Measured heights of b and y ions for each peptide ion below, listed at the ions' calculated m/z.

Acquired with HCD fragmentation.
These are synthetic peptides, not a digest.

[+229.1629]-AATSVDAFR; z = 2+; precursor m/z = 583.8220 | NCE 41
175.119 (73) y1
301.207 (28) b1
322.187 (8) y2
372.244 (20) b2
393.224 (100) y3
473.292 (19) b3
508.251 (5) y4
560.324 (40) b4
607.320 (3) y5
659.393 (10) b5
694.352 (5) y6
774.419 (74) b6
795.400 (6) y7
845.457 (14) b7
866.437 (10) y8

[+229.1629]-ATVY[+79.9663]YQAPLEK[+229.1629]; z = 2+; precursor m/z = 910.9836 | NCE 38
301.207 (46) b1
376.276 (60) y1
402.255 (51) b2
501.323 (40) b3
505.318 (27) y2
618.402 (5) y3
715.455 (100) y4
744.353 (21) b4
786.492 (33) y5
907.416 (13) b5
914.551 (9) y6
1035.475 (21) b6
1077.614 (8) y7
1106.512 (16) b7
1320.644 (4) y8
1419.712 (2) y9
1445.692 (2) b10
1520.760 (2) y10

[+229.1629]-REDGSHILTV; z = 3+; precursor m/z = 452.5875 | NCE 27
118.086 (3) y1
219.134 (22) y2
315.674 (3) b3^2
332.218 (1) y3
456.230 (100) b6^2
512.772 (60) b7^2
569.314 (28) b8^2
619.838 (3) b9^2
911.453 (2) b6

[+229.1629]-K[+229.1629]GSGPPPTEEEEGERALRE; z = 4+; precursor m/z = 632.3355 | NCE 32
148.060 (6) y1
294.218 (14) b1^2
304.162 (6) y2
322.696 (29) y5^2
322.728 (5) b2^2
366.244 (21) b3^2
387.217 (2) y6^2
394.755 (100) b4^2
415.728 (76) y7^2
417.246 (4) y3
443.282 (31) b5^2
480.249 (73) y8^2
488.283 (11) y4
491.808 (5) b6^2
544.770 (45) y9^2
547.929 (6) y14^3
580.280 (6) y15^3
587.428 (2) b1
590.858 (24) b8^2
609.291 (27) y10^2
655.379 (46) b9^2
680.353 (7) b15^3
704.032 (2) b16^3
719.901 (36) b10^2
731.482 (2) b3
741.727 (7) b17^3
772.863 (8) y13^2
784.422 (24) b11^2
788.503 (5) b4
821.389 (14) y14^2
848.943 (12) b12^2
869.916 (9) y15^2
898.427 (5) y16^2
941.975 (5) b14^2
970.453 (5) y18^2

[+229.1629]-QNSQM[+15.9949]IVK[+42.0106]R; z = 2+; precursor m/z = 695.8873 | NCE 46
175.119 (100) y1
345.224 (14) y2
358.229 (46) b1
472.272 (29) b2
557.377 (9) y4
559.304 (28) b3
687.362 (43) b4

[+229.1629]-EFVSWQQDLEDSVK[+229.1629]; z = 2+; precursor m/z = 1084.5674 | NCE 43
359.213 (100) b1
376.276 (49) y1
475.344 (10) y2
506.281 (72) b2
562.376 (30) y3
605.350 (31) b3
677.403 (7) y4
692.382 (24) b4
806.446 (4) y5
878.461 (4) b5
919.530 (5) y6
1006.520 (3) b6
1034.557 (2) y7
1249.605 (3) b8

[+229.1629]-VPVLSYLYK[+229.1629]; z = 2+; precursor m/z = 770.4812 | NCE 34
329.239 (100) b1
376.276 (14) y1
426.291 (2) b2
525.360 (5) b3
539.339 (13) y2
606.365 (3) y8^2
638.444 (4) b4
652.423 (7) y3
725.476 (3) b5
815.486 (4) y4
888.539 (2) b6
902.518 (7) y5
1001.623 (2) b7
1015.603 (4) y6
1211.724 (26) y8

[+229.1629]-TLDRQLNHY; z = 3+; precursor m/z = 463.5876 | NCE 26
182.081 (12) y1
319.140 (6) y2
331.218 (1) b1
358.219 (4) b4^2
415.717 (6) y6^2
422.248 (3) b5^2
433.183 (2) y3
444.302 (2) b2
478.790 (7) b6^2
535.811 (100) b7^2
559.329 (11) b3
604.341 (52) b8^2
674.326 (1) y5
1070.616 (3) b7